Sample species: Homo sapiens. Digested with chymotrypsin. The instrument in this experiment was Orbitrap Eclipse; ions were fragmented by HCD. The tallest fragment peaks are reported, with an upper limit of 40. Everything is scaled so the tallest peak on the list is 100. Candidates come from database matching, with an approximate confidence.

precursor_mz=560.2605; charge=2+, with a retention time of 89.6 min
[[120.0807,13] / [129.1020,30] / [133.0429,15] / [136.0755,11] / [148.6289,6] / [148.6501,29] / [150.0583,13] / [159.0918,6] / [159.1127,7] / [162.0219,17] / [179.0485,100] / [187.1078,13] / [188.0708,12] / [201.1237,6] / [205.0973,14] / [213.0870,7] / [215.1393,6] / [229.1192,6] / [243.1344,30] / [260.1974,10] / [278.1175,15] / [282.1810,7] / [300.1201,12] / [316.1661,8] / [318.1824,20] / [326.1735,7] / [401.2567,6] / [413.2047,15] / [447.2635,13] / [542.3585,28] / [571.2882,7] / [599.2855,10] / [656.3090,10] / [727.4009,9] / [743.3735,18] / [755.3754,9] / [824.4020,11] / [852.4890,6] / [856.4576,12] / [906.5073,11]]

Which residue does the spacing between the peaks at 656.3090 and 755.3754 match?
Here the gap is 99.0664, a match for valine (V) with its residue mass of 99.0684.

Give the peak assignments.
y1 at 179.05, y2 at 278.12, b3 at 300.12, b4 at 413.20, b5 at 599.29, b6 at 656.31, b7 at 755.38, b8-18 at 824.40, a5 at 571.29, internal PDL at 326.17, Imm-C(cam) at 133.04, Imm-W at 159.09

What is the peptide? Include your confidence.
SPDLWGVSVC[+57.0215]
Confidence: very high, 99%

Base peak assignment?
The m/z 179.0485 peak is y1, meaning the last residue (C), charge 1+.